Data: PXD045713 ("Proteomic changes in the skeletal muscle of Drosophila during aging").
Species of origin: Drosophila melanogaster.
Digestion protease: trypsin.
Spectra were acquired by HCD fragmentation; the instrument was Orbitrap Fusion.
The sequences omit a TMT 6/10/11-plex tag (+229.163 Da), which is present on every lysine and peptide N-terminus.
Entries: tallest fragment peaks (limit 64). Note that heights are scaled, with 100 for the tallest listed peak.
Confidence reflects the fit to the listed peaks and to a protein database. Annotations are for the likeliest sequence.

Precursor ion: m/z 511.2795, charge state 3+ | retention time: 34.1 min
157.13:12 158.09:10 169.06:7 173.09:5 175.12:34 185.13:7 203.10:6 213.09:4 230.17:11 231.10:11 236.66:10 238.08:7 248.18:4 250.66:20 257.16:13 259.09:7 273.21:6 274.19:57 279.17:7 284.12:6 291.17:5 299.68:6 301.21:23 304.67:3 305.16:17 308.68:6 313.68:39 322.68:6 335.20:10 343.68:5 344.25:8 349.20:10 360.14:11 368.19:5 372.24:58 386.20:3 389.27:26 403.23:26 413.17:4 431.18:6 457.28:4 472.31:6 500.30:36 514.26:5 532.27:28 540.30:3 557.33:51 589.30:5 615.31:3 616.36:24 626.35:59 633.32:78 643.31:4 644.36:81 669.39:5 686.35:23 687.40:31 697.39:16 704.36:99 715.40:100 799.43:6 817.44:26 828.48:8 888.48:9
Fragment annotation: {"175.12": "y1 +R", "274.19": "y2 +V", "403.23": "y3 +E", "532.27": "y4 +E", "633.32": "y5 +T", "704.36": "y6 +A", "817.44": "y7 +L", "888.48": "y8 +A", "301.21": "b1 +A", "372.24": "b2 +A", "500.30": "b3 +Q", "557.33": "b4 +G", "644.36": "b5 +S", "715.40": "b6 +A", "828.48": "b7 +L", "158.09": "y1-NH3", "257.16": "y2-NH3", "386.20": "y3-NH3", "514.26": "y4-H2O", "615.31": "y5-H2O", "686.35": "y6-H2O", "343.68": "y6-H2O++", "799.43": "y7-H2O", "540.30": "b4-NH3", "626.35": "b5-H2O", "697.39": "b6-H2O", "273.21": "a1", "344.25": "a2", "472.31": "a3", "616.36": "a5", "687.40": "a6", "157.13": "internal AL-CO", "173.09": "internal AT", "185.13": "internal AL", "203.10": "internal TE-CO", "213.09": "internal TE-H2O", "231.10": "internal TE", "259.09": "internal EE", "360.14": "internal TEE", "431.18": "internal ATEE", "230.17": "intact tag"}
Top hit: AAQGSALATEEVR (almost certain)
Monoisotopic mass: 1530.8205 Da
Protein match: Lamin-C (LamC, Q03427)
Position in protein: 296-308
Measured neutral mass: 1530.817 Da
Stretches of unproven order: none